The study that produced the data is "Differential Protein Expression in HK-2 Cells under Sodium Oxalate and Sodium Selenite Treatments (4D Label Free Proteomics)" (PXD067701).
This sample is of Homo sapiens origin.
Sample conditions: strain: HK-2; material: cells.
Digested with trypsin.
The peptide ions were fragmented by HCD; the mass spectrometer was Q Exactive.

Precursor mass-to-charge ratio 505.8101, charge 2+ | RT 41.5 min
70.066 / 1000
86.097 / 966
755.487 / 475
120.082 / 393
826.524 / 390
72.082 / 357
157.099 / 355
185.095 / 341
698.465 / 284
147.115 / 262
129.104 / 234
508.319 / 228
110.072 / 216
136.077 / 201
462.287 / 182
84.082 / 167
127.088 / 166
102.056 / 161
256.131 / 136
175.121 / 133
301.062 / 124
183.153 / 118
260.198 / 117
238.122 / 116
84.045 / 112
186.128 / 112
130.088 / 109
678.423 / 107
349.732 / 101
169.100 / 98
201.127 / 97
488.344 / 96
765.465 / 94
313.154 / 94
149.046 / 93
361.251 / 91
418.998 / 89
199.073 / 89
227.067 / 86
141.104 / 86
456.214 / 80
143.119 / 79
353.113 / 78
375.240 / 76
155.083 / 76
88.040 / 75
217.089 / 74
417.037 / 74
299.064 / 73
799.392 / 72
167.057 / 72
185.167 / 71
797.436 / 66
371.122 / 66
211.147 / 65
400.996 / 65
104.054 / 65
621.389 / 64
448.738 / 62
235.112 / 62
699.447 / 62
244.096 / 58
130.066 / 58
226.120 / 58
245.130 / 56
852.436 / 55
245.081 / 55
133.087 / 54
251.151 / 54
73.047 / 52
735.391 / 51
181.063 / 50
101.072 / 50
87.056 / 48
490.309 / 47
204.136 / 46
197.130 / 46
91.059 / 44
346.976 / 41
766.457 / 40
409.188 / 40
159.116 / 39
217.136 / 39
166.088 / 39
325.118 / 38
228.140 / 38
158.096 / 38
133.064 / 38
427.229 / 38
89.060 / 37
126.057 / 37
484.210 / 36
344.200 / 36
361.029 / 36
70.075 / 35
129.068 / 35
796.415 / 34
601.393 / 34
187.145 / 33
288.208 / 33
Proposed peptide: SPAGPILSIR
Chance of being right: 0.99
PTMs: none | Theoretical neutral mass: 1009.5920 Da | Precursor error: +13.5 ppm | Share of listed intensity explained: 41% | Bonds covered: 7 of 9 | Precursor neutral mass: 1009.606 Da | Stretches of unproven order: P5-L7
Peak identities: y1 at 175.121, y2 at 288.208, y3 at 375.240, y6 at 698.465, y6(2+) at 349.732, y7 at 755.487, y8 at 826.524, y9(2+) at 462.287, b2 at 185.095, b3 at 256.131, b4 at 313.154, y1-NH3 at 158.096, b3-H2O at 238.122, a2 at 157.099, a3 at 228.140, internal-PAG at 226.120, imm(P) at 70.066, imm(L/I) at 86.097